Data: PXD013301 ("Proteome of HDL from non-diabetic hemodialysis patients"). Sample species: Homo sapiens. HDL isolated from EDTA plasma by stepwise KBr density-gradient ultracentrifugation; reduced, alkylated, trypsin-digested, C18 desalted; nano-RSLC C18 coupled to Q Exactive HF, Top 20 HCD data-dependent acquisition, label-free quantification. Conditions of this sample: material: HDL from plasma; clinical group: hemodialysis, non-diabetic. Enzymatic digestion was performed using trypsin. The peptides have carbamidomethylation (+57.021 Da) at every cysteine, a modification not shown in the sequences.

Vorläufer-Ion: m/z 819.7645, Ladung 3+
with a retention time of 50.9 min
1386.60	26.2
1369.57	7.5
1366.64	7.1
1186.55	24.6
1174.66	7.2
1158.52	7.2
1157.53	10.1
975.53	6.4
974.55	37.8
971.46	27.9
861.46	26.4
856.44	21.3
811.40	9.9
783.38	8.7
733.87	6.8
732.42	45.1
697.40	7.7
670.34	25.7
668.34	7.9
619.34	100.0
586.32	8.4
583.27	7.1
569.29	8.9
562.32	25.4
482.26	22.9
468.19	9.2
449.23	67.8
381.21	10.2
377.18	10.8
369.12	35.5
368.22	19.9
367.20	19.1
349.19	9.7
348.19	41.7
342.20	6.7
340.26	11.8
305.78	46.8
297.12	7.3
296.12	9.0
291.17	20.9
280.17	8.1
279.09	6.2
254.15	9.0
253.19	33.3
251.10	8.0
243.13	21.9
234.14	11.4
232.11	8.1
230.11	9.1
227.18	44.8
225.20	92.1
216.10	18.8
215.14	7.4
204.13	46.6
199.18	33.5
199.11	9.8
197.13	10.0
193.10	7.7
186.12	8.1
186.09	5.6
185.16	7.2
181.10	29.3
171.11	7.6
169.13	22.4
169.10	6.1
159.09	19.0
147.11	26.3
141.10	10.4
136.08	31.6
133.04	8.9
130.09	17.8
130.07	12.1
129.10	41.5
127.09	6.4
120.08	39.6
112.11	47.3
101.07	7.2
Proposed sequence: unknown
Neutral mass: 2456.272 Da